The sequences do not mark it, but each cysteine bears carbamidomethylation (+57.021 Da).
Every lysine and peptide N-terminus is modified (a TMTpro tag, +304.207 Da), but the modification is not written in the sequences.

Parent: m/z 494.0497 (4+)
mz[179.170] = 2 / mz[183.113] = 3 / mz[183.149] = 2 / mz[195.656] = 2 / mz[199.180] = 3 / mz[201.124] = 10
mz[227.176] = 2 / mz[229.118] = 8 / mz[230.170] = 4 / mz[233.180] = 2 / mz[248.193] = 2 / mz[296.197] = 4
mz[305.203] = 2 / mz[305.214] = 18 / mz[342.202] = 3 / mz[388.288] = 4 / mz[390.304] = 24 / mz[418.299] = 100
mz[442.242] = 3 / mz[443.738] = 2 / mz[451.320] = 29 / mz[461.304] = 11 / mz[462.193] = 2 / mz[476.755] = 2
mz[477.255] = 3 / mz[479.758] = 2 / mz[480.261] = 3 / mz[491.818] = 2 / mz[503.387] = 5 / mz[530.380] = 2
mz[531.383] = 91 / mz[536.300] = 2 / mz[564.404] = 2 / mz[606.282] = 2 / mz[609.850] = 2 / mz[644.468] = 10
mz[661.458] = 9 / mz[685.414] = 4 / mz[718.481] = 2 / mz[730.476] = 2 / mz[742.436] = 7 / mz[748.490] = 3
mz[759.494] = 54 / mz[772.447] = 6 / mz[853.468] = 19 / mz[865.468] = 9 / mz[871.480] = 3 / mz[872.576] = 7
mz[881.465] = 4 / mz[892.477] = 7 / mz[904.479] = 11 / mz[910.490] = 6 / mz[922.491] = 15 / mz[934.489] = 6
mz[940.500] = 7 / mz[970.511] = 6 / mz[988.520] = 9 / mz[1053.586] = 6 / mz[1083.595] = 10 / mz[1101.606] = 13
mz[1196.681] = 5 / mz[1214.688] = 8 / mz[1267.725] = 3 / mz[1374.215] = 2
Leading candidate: IILDLISESPIK and an aluminium ion in place of three protons (+23.958 Da), position not fixed by the fragments - highly likely, 90%
Protein's organism: Python bivittatus
Observed mass: 1972.170 Da
Labelled peaks:
183.113: int(IS-H2O)
199.180: int(IL-CO)
201.124: int(IS)
227.176: int(IL)
229.118: int(LD)
305.214: tag ion
342.202: int(ILD)
390.304: a1
418.299: b1
442.242: y5-H2O 2+
451.320: y1
503.387: a2
531.383: b2
564.404: y2
644.468: b3
661.458: y3
730.476: y4-H2O
748.490: y4
759.494: b4
872.576: b5
970.511: y6-H2O
988.520: y6
1083.595: y7-H2O
1101.606: y7
1196.681: y8-H2O
1214.688: y8

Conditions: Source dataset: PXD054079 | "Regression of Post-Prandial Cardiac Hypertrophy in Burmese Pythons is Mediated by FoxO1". The sample derives from Python bivittatus. Sample details: material: heart ventricle tissue; mixed: pooled feeding timepoints (TMT multiplex). Enzyme used for proteolysis: trypsin. Recorded on Q Exactive HF-X. The software merged each recognised isotope cluster into one peak at charge 1.